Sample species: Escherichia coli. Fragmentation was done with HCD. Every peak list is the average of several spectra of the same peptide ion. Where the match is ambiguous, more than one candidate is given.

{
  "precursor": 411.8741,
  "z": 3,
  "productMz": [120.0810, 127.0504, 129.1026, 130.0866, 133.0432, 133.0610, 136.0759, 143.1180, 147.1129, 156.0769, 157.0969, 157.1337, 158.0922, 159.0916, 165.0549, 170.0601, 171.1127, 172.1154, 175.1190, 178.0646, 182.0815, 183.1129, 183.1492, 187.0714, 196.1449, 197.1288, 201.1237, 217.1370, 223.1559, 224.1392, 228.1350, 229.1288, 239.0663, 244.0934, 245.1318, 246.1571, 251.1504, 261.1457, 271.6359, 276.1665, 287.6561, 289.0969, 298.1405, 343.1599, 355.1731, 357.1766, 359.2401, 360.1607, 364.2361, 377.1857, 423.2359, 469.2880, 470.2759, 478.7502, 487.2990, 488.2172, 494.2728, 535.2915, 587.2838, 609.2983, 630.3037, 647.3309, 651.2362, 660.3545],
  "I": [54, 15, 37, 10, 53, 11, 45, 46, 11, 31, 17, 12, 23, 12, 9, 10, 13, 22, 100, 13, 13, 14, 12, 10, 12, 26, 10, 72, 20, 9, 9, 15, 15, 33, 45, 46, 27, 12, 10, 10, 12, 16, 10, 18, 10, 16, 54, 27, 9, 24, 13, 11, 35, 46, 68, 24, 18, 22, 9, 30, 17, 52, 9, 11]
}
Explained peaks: {"175.1190": "y1 +R", "246.1571": "y2 +A", "359.2401": "y3 +L", "487.2990": "y4 +Q", "647.3309": "y5 +C[Carbamidomethyl]", "245.1318": "b2 +ML", "360.1607": "b3 +D", "488.2172": "b4 +Q", "587.2838": "b5 +V", "158.0922": "y1-NH3", "229.1288": "y2-NH3", "469.2880": "y4-H2O", "470.2759": "y4-NH3", "630.3037": "y5-NH3", "217.1370": "a2", "343.1599": "int DQV", "357.1766": "int LDQ", "133.0432": "Imm-C(cam)"}
Interpretation: MLDQVC[Carbamidomethyl]QLAR - 99%
Backbone bonds with an ion: 8 of 9